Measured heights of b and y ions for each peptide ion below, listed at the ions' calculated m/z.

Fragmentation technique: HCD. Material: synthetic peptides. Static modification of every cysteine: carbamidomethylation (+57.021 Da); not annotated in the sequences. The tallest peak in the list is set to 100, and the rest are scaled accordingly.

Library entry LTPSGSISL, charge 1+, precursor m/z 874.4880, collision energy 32
660.36   100.0 y7; 543.28   13.0 b6; 219.13   12.0 y2; 761.40   9.0 y8; 215.14   6.0 b2; 656.36   6.0 b7; 743.39   6.0 b8

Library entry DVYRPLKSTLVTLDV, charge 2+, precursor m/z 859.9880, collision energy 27
801.45   100.0 b14++; 743.94   33.3 b13++; 1272.73   22.2 b11; 687.39   18.5 b12++; 534.27   14.8 b4; 636.87   14.8 b11++; 872.50   11.1 b7; 233.11   7.4 y2;
447.24   7.4 y4; 802.47   7.4 y14++; 1173.66   7.4 b10; 587.33   3.7 b10++; 959.53   3.7 b8

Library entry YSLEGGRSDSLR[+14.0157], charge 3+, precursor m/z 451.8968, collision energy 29
595.81   100.0 y11++; 552.29   72.0 y10++; 495.75   37.0 y9++; 431.23   30.0 y8++; 251.10   8.0 b2; 389.25   7.0 y3; 189.13   5.0 y1; 591.31   2.0 y5;
402.72   1.0 y7++

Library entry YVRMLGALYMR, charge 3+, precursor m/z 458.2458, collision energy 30
469.22   100.0 y3; 791.42   54.0 b7; 582.31   39.0 y4; 555.80   29.0 y9++; 720.39   29.0 b6; 306.16   28.0 y2; 710.37   28.0 y6; 175.12   26.0 y1;
605.33   25.0 y10++; 419.24   13.0 b3; 550.28   9.0 b4; 653.34   9.0 y5; 904.51   7.0 b8; 663.36   6.0 b5; 291.66   5.0 y4++; 235.12   4.0 y3++;
210.12   3.0 b3++; 275.64   3.0 b4++; 823.45   3.0 y7; 954.49   2.0 y8; 263.14   1.0 b2; 360.70   1.0 b6++

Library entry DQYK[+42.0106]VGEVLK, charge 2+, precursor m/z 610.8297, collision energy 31
244.09   100.0 b2; 644.40   94.0 y6; 545.33   85.0 y5; 977.57   81.0 y8; 814.50   66.0 y7; 260.20   23.0 y2; 489.29   21.0 y8++; 147.11   18.0 y1;
407.16   17.0 b3; 359.27   13.0 y3; 577.26   13.0 b4; 488.31   6.0 y4; 407.76   3.0 y7++; 676.33   3.0 b5; 862.39   2.0 b7